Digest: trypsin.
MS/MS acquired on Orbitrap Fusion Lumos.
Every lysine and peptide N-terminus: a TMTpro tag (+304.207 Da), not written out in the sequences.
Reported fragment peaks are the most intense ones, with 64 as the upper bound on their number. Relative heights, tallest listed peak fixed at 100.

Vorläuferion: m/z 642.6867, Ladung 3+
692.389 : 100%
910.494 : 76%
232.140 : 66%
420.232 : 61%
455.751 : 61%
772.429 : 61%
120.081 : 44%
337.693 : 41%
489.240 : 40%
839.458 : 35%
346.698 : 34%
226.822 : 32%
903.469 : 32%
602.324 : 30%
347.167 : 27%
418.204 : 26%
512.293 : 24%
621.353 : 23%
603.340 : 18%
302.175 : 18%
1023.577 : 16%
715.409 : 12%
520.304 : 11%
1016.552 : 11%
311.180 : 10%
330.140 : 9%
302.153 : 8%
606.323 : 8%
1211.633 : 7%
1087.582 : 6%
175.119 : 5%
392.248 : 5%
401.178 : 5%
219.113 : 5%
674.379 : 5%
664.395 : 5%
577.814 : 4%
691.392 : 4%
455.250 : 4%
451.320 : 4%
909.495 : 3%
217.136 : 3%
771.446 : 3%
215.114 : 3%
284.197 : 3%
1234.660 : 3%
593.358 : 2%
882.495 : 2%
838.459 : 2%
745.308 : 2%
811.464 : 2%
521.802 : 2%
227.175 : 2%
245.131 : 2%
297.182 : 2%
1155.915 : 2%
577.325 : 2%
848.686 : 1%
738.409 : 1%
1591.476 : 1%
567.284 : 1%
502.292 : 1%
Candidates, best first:
#1 SQTAFALMGLLAAN[Deamidated]GR | 0.99
Modified residues: deamidation on N14 | Calculated monoisotopic mass: 1925.0365 Da | Order not shown by the fragments: none
Assigned peaks: 175.119 is y1; 232.140 is y2; 347.167 is y3; 418.204 is y4; 489.240 is y5; 602.324 is y6; 715.409 is y7; 772.429 is y8; 903.469 is y9; 1016.552 is y10; 1087.582 is y11; 1234.660 is y12; 392.248 is b1; 520.304 is b2; 621.353 is b3; 692.389 is b4; 839.458 is b5; 910.494 is b6; 1023.577 is b7; 1211.633 is b9; 215.114 is y2-NH3; 330.140 is y3-NH3; 401.178 is y4-NH3; 502.292 is b2-H2O; 603.340 is b3-H2O; 674.379 is b4-H2O; 593.358 is a3; 664.395 is a4; 811.464 is a5; 882.495 is a6; 217.136 is int(LM-CO); 219.113 is int(AF); 227.175 is int(LL); 245.131 is int(LM); 284.197 is int(GLL); 302.153 is int(LMG); 120.081 is imm. F